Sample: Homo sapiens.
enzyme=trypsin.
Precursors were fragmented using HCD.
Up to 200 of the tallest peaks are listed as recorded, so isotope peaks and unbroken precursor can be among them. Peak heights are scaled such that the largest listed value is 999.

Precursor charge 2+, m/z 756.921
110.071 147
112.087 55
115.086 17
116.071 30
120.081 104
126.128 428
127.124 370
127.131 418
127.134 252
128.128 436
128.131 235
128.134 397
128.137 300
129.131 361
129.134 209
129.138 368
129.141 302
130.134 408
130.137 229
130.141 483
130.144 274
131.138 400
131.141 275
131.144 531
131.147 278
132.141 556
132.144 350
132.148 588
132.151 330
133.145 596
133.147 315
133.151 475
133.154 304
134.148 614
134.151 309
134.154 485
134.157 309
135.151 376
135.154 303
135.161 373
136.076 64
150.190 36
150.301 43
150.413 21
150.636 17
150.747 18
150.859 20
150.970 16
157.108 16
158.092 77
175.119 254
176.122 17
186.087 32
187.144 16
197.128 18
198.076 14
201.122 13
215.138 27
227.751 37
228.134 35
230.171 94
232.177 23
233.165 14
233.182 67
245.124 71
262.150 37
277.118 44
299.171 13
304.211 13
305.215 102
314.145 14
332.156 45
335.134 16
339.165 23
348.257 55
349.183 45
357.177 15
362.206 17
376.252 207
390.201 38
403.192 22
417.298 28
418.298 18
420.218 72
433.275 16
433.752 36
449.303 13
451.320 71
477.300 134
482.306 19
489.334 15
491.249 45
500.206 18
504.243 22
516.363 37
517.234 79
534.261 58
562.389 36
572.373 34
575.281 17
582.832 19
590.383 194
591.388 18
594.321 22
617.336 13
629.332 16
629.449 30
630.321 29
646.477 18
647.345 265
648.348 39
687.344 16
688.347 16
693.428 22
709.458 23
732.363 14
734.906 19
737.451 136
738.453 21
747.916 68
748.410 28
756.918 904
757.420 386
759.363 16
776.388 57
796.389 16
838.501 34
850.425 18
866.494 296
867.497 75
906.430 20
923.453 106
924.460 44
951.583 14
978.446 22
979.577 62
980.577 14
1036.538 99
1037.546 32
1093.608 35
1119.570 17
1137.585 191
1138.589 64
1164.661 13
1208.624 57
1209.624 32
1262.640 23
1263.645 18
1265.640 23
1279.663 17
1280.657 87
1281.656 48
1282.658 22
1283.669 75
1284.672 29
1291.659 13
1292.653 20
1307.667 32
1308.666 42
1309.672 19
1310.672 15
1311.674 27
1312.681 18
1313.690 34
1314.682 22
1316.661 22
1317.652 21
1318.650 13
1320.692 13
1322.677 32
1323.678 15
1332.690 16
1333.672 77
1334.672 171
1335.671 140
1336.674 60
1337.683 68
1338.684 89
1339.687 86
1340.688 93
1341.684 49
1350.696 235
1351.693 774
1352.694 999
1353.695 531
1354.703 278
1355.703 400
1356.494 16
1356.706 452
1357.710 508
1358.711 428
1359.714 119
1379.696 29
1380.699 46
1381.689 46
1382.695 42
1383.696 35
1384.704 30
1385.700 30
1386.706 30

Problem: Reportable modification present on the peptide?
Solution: Yes, the peptide is modified: a TMTpro tag on the N-terminus.

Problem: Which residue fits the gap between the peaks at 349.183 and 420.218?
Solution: gap=71.035; residue=alanine (A); residue mass=71.037

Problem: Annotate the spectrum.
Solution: 112.087 imm(R-NH3); 120.081 imm(F); 126.128 reporter ion; 127.124 reporter ion; 127.131 reporter ion; 127.134 reporter ion; 128.128 reporter ion; 128.131 reporter ion; 128.134 reporter ion; 128.137 reporter ion; 129.131 reporter ion; 129.134 reporter ion; 129.138 reporter ion; 129.141 reporter ion; 130.134 reporter ion; 130.137 reporter ion; 130.141 reporter ion; 130.144 reporter ion; 131.138 reporter ion; 131.141 reporter ion; 131.144 reporter ion; 131.147 reporter ion; 132.141 reporter ion; 132.144 reporter ion; 132.148 reporter ion; 132.151 reporter ion; 133.145 reporter ion; 133.147 reporter ion; 133.151 reporter ion; 133.154 reporter ion; 134.148 reporter ion; 134.151 reporter ion; 134.154 reporter ion; 134.157 reporter ion; 135.151 reporter ion; 135.154 reporter ion; 135.161 reporter ion; 157.108 y1-H2O; 158.092 y1-NH3; 175.119 y1; 176.122 y1+i; 245.124 y2-NH3; 262.150 y2; 299.171 INA internal; 305.215 tag ion; 332.156 y3-NH3; 339.165 EIN-H2O internal; 348.257 a1; 349.183 y3; 357.177 EIN internal; 362.206 TIF internal; 376.252 b1; 390.201 IFE internal; 403.192 y4-NH3; 420.218 y4; 449.303 a2; 477.300 b2; 491.249 TIFE internal; 504.243 FEIN internal; 517.234 y5-NH3; 534.261 y5; 562.389 a3; 572.373 b3-H2O; 590.383 b3; 591.388 b3+i; 629.332 y6-H2O; 630.321 y6-NH3; 647.345 y6; 648.348 y6+i; 709.458 a4; 737.451 b4; 738.453 b4+i; 747.916 precursor-H2O²⁺; 756.918 precursor²⁺; 757.420 precursor²⁺+i; 759.363 y7-NH3; 776.388 y7; 838.501 a5; 866.494 b5; 867.497 b5+i; 906.430 y8-NH3; 923.453 y8; 924.460 y8+i; 951.583 a6; 979.577 b6; 980.577 b6+i; 1036.538 y9; 1037.546 y9+i; 1093.608 b7; 1119.570 y10-H2O; 1137.585 y10; 1138.589 y10+i; 1164.661 b8

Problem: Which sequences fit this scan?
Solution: [+304.2071]-ATIFEINASSR, 0.99

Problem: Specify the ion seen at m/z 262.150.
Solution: That peak, m/z 262.150, is y2: the last 2 residues (SR), charge 1+.

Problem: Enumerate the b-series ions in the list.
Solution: b1, b2, b3, b4, b5, b6, b7 and b8.